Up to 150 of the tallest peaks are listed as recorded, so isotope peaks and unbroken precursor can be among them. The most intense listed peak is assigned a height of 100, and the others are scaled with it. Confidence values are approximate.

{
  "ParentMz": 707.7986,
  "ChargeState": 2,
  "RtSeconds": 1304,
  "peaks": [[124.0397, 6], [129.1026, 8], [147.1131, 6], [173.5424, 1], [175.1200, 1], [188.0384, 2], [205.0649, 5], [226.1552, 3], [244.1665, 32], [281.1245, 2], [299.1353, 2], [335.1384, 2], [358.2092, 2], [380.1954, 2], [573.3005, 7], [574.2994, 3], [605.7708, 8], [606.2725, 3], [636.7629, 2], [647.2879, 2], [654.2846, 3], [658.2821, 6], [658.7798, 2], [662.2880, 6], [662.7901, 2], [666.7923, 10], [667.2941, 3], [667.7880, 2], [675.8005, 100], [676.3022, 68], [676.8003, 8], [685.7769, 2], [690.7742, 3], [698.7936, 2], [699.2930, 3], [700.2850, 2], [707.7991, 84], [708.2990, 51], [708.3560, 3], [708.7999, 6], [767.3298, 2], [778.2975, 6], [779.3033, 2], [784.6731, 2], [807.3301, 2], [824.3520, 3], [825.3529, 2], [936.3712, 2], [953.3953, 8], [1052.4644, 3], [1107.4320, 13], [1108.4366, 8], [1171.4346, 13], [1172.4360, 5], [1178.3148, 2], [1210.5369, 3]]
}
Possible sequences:
  GM[+15.9949]GTVEGGDQSNPK plus a sodium ion in place of a proton (+21.982 Da), site not determined [very likely, 90%]
Protein: Treacle protein (TCOF1, Q13428) | Location: 1424-1437 | Neutral mass: 1413.583 Da
Peaks accounted for:
675.80: precursor-CH4SO^2
707.80: precursor^2
676.30: precursor-CH4SO^2+i
708.30: precursor^2+i
244.17: y2
1171.43: b12
1107.43: b12-CH4SO
676.80: precursor-CH4SO^2+2i
953.40: y9
1108.44: b12-CH4SO+i
129.10: y1-H2O
605.77: y12^2
573.30: y5
708.80: precursor^2+2i
147.11: y1
778.30: b9-CH4SO
1172.44: b12+i
205.06: b2
226.16: y2-H2O
824.35: y8
699.29: precursor-NH3^2
574.30: y5+i
1210.54: y12
606.27: y12^2+i
1052.46: y10
358.21: y3
936.37: y9-NH3
825.35: y8+i
698.79: precursor-H2O^2
807.33: y8-NH3
767.33: y7
779.30: b9-CH4SO+i
299.14: b4-CH4SO

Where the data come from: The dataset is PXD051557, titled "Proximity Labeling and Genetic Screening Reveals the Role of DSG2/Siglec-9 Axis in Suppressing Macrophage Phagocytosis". Origin (species): Homo sapiens. Conditions of this sample: strain: A375 melanoma cell line; material: cells; extract: streptavidin enrichment of biotinylated proteins. Proteins were digested with trypsin. Acquired on Q Exactive with HCD.